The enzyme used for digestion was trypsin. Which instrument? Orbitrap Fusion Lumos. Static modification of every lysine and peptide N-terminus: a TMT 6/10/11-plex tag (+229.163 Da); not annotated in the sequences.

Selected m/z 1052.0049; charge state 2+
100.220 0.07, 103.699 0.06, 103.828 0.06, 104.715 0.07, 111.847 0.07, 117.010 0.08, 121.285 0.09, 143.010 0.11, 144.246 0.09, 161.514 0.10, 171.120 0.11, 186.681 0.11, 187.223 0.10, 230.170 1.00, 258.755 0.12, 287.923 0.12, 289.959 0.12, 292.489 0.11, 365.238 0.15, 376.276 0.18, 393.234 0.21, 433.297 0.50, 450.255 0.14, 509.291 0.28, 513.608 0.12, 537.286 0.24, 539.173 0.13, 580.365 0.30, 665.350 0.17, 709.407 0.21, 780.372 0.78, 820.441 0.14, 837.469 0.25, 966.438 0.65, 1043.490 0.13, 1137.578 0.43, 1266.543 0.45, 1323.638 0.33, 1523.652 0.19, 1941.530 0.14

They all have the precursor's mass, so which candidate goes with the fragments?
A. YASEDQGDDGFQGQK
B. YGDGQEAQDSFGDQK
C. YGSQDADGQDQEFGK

Option C.

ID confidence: 0.99
What each peak is: {"230.170": "intact tag", "365.238": "a(1)", "376.276": "y(1)", "393.234": "b(1)", "433.297": "y(2)", "450.255": "b(2)", "509.291": "a(3)", "537.286": "b(3)", "580.365": "y(3)", "665.350": "b(4)", "709.407": "y(4)", "780.372": "b(5)", "820.441": "y(5)-NH3", "837.469": "y(5)", "966.438": "b(7)", "1043.490": "precursor-NH3^2", "1137.578": "y(8)", "1266.543": "b(10)", "1323.638": "y(10)", "1523.652": "b(12)"}